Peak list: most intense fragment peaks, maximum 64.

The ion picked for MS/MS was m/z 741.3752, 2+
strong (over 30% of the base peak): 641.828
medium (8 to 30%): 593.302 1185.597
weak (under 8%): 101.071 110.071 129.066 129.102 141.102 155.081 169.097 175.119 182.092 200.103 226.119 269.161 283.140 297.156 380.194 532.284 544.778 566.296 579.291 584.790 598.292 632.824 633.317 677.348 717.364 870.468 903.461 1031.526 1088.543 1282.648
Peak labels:
- y1 +R, 175.12
- y5, 532.28
- y7 +GQ, 717.36
- y8 +K[Carboxymethyl], 903.46
- y9 +Q, 1031.53
- y10 +G, 1088.54
- y10²⁺, 544.78
- y11 +P, 1185.60
- y11²⁺, 593.30
- y12 +P, 1282.65
- y12²⁺, 641.83
- y13²⁺ +A, 677.35
- b2 +GA, 129.07
- b3 +A, 200.10
- b4 +P, 297.16
- b7 +PGQ, 579.29
- y11-NH3²⁺, 584.79
- y12-H2O²⁺, 632.82
- y12-NH3²⁺, 633.32
- b3-H2O, 182.09
- a2, 101.07
- a4, 269.16
- internal AP-CO, 141.10
- internal PG, 155.08
- internal AP, 169.10
- internal PGQ, 283.14
- internal PPGQ, 380.19
- internal PPGQK[Carboxymethyl], 566.30
Top candidate: GAAPPGQK[Carboxymethyl]GQANATR
Probability: 0.75
Neutral mass: 1480.736 Da

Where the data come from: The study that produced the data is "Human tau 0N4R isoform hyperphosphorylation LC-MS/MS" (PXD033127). Derived from Homo sapiens. Recombinant tau reduced (DTT), alkylated (iodoacetamide), trypsin digested; nanoUPLC C18 2-40% B over 30 min; Q Exactive Orbitrap, resolution 35000, m/z 380-1500, top 20 HCD. The sample: material: recombinant tau 0N4R protein; genotype: wild type tau; treatment: PKA then SAPK4 phosphorylation. Enzyme: trypsin. Acquisition instrument: Q Exactive.